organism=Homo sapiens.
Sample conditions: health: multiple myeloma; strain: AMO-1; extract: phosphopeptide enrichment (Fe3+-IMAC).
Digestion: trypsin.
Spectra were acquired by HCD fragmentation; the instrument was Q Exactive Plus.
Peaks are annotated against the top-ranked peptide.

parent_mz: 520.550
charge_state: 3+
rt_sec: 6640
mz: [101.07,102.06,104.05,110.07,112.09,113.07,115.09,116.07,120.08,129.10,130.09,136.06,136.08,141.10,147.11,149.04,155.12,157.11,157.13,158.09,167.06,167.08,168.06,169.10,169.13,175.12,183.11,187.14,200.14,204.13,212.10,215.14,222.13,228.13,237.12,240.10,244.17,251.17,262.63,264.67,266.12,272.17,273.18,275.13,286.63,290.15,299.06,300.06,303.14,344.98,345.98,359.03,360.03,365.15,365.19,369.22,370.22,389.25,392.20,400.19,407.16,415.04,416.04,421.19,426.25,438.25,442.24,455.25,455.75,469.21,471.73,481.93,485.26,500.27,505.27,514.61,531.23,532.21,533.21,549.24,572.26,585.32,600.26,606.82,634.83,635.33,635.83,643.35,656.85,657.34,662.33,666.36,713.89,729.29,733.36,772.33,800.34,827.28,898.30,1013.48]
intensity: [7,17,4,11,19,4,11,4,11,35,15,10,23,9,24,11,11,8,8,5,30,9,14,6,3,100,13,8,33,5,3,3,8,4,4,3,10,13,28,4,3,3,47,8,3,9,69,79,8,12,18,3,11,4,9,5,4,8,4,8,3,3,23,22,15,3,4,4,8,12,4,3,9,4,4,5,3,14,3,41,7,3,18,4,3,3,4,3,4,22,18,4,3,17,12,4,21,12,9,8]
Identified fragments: 175.12 y1, 290.15 y2, 421.19 y3, 549.24 y4, 275.13 y4^2, 662.33 y5, 733.36 y6, 400.19 b3, 827.28 b6, 898.30 b7, 157.11 y1-H2O, 158.09 y1-NH3, 531.23 y4-H2O, 532.21 y4-NH3, 266.12 y4-H2O^2, 469.21 b4-H3PO4, 600.26 b5-H3PO4, 729.29 b6-H3PO4, 365.15 b6-H3PO4^2, 800.34 b7-H3PO4, 101.07 immonium Q, 102.06 immonium E, 104.05 immonium M, 112.09 immonium R-NH3
Ranking:
  RQDS[+79.9663]MEALQMDR (prob. 0.99)
Modified residues: phosphorylation on S4
Molecular formula: C57H99N20O25PS2
Calculated mass: 1558.6269 Da
Source protein: TRAF3-interacting protein 1 (TRAF3IP1, Q8TDR0)
Species: Homo sapiens
Measured neutral mass: 1558.628 Da